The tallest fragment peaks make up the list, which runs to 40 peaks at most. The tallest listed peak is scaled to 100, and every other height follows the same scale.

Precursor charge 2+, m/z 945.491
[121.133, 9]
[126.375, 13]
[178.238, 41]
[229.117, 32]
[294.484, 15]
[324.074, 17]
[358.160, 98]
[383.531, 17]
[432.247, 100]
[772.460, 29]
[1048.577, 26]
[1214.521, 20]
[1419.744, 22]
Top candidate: VEEIIEEFEGLGLPSTK (confidence 0.90)
Modified residues: none
Chemical formula: C85H136N18O30
Calculated monoisotopic mass: 1888.9670 Da
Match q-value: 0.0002
Source protein: Protein argonaute-2-like (LOC113497680, A0A7E5VYF7)
Position in protein: 113-129
Precursor neutral mass: 1888.967 Da
Peak assignments:
229.117 → b2
358.160 → b3
432.247 → y4
772.460 → y8
1048.577 → y10
1419.744 → y13

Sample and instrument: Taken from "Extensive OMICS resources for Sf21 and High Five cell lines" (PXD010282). The study covers Spodoptera frugiperda and Trichoplusia ni. Experimental condition: strain: High Five; material: cells; extract: tryptic peptides, high pH reversed-phase prefractionated; method: MaxQuant Andromeda peak list, HCD FTMS. Digestion enzyme: trypsin. The peak lists were processed by MaxQuant, which moves fragments of known charge to their 1+ m/z.